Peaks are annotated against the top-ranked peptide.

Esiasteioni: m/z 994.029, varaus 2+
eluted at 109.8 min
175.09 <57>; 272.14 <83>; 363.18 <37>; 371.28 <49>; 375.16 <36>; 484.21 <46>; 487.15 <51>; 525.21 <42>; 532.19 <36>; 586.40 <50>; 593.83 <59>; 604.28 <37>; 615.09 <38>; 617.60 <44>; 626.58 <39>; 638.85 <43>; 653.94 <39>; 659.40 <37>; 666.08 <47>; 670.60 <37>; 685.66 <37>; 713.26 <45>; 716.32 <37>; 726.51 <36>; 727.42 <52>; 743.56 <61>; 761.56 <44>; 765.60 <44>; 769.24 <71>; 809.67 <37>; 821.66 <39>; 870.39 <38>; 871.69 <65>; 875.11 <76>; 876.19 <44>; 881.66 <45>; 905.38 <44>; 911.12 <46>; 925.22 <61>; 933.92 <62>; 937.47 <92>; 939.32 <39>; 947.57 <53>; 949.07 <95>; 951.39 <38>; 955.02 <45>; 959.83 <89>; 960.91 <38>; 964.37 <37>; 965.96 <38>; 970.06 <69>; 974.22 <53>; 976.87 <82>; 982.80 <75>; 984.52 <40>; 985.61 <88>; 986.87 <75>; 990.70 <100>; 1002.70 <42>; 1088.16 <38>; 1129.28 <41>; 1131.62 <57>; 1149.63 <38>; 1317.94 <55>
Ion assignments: 175.09 = y(1) +R, 659.40 = y(6), 871.69 = y(8) +LV, 1002.70 = y(9) +M, 1131.62 = y(10) +E, 1317.94 = y(11) +W, 371.28 = b(4), 484.21 = b(5) +L, 670.60 = b(6) +W, 272.14 = a(3)
Plausible peptides:
1) VAEALWWEMLVTAAIQR (near certain)
Modified residues: none
Formula: C92H143N23O24S
Calculated monoisotopic mass: 1986.0397 Da
Explained intensity: 16%
Bond coverage: 8 of 16
Stretches of unproven order: V1-A4, L10-V11, T12-Q16

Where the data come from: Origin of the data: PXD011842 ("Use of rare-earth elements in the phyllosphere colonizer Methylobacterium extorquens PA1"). Sampled organism(s): Methylorubrum extorquens PA1. Sample details: strain: PA1; material: bacterial cells. Peptides were generated by digestion with trypsin. MS2 spectra: HCD, acquired on Orbitrap Fusion. MS2 resolution: low (0.5 m/z tolerance).